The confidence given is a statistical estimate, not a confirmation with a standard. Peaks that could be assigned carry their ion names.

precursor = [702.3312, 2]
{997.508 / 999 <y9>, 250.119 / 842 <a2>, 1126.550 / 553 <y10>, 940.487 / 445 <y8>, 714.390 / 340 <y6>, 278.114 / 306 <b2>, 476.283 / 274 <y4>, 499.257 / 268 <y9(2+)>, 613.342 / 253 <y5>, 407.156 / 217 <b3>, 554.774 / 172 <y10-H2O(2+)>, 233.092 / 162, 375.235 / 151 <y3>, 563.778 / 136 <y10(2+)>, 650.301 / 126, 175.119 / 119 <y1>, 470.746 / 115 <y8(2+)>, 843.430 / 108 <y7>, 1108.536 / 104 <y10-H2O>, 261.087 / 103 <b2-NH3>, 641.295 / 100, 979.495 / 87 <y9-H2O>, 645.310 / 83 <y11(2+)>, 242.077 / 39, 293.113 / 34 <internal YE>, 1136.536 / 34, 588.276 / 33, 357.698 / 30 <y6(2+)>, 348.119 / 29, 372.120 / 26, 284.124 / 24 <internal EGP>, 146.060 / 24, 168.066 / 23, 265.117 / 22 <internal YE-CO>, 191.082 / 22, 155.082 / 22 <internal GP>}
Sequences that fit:
  NYEGPETHTSLR | 0.99
Modifications: none; Elemental formula: C59H90N18O22; Precursor mass error: +0.1 ppm; Bonds covered: 10 of 11

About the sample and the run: The peptides were measured without protease digestion. Note that the instrument was Q Exactive.